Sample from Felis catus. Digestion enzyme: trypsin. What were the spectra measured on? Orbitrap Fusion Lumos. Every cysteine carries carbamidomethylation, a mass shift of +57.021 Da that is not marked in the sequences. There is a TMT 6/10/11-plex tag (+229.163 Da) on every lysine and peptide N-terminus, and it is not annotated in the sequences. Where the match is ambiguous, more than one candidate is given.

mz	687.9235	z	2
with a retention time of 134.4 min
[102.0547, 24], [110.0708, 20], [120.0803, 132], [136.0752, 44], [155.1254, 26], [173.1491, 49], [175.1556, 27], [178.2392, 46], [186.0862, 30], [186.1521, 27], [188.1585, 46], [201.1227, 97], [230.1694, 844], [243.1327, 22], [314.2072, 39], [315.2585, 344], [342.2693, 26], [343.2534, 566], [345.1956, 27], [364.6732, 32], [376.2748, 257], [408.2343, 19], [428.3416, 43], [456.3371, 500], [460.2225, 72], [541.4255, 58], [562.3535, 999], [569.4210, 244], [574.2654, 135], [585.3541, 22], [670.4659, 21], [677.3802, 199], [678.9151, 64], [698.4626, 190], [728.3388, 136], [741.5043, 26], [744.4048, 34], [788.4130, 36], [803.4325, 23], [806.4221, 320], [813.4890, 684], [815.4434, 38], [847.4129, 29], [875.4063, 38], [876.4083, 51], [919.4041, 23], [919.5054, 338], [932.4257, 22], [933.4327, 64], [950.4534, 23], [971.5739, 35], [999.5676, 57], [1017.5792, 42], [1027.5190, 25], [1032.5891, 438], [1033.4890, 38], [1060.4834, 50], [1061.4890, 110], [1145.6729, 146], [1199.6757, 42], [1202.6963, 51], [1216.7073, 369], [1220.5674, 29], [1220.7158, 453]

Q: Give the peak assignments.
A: 376.2748 is y1 | 562.3535 is y2 | 677.3802 is y3 | 806.4221 is y4 | 919.5054 is y5 | 1032.5891 is y6 | 343.2534 is b1 | 456.3371 is b2 | 569.4210 is b3 | 698.4626 is b4 | 813.4890 is b5 | 999.5676 is b6 | 788.4130 is y4-H2O | 315.2585 is a1 | 428.3416 is a2 | 541.4255 is a3 | 670.4659 is a4 | 971.5739 is a6 | 678.9151 is precursor-H2O++ | 243.1327 is int. IE | 102.0547 is immonium E | 230.1694 is cleaved tag

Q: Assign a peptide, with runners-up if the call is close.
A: ILIEDWK [very strong]

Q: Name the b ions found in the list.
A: b1, b2, b3, b4, b5 and b6.